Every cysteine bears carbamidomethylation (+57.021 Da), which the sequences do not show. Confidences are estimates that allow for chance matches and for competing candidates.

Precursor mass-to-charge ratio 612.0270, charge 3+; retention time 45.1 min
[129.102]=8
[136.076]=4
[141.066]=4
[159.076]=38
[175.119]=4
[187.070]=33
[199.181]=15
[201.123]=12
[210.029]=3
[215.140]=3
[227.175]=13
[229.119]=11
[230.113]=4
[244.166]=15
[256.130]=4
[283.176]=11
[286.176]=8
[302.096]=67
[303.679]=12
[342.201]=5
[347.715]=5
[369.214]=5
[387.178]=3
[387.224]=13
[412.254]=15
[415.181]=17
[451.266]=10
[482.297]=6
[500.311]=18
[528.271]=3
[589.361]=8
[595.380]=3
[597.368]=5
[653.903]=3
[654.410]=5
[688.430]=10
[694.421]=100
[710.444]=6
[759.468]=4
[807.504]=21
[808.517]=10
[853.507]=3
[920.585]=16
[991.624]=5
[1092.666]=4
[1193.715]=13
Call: DADIIITTALIPGKPAPK, probability 99%
PTMs: none
Formula: C84H144N20O25
Calculated monoisotopic mass: 1833.0612 Da
Error: -1.1 ppm
Matched intensity: 81%
Backbone bonds with an ion: 13 of 17
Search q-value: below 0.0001
Precursor neutral mass: 1833.059 Da
Order not shown by the fragments: D1-A2, G13-K14, P15-A16, P17-K18
Fragment annotation:
mz,ion
129.102,y1-H2O
159.076,a2
187.070,b2
199.181,internal II-CO
201.123,internal DI-CO
227.175,internal II
229.119,internal DI
244.166,y2
283.176,internal PGK
286.176,internal TAL
302.096,b3
342.201,internal DII
347.715,y7^2+
387.224,internal ITTA
412.254,y4
415.181,b4
451.266,internal PGKPA
528.271,b5
597.368,y6
653.903,y13^2+
694.421,y7
710.444,y14^2+
807.504,y8
920.585,y9
991.624,y10
1092.666,y11
1193.715,y12

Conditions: Origin (species): Burkholderia sp. H5.7(2011). Experimental condition: strain: SRS-46; genome: SAMN08567954; material: cells; treatment: uranyl nitrate; dose: 1000 µM uranium; time: 1 day; medium: 4 M medium with 0.04% yeast extract. Digestion enzyme: trypsin. Source instrument: Q Exactive.